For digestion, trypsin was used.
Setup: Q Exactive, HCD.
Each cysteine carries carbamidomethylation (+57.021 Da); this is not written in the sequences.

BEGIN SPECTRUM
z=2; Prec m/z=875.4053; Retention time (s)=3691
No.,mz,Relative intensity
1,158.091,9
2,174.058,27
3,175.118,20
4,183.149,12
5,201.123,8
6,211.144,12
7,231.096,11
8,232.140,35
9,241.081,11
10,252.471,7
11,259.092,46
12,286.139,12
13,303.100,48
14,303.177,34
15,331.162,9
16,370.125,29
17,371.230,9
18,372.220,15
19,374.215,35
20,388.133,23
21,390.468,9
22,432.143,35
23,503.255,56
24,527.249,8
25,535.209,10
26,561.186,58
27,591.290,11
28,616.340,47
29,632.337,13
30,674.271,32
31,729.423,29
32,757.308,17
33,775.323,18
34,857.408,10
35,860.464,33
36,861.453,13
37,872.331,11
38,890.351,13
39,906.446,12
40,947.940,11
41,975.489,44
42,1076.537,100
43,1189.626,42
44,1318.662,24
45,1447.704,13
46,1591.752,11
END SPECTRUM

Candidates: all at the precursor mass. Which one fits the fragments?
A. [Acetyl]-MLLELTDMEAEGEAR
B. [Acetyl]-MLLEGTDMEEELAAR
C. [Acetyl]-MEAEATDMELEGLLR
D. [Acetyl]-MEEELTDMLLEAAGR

D, sequence [Acetyl]-MEEELTDMLLEAAGR.

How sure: 0.99
Fragment annotation: y1 at 175.118; y2 at 232.140; y3 at 303.177; y4 at 374.215; y5 at 503.255; y6 at 616.340; y7 at 729.423; y8 at 860.464; y9 at 975.489; y10 at 1076.537; y11 at 1189.626; y12 at 1318.662; y13 at 1447.704; b1 at 174.058; b2 at 303.100; b3 at 432.143; b4 at 561.186; b5 at 674.271; b6 at 775.323; b7 at 890.351; y1-NH3 at 158.091; b6-H2O at 757.308; b7-H2O at 872.331; internal EE-CO at 231.096; internal EE-H2O at 241.081; internal EE at 259.092; internal EEE-H2O at 370.125; internal EEE at 388.133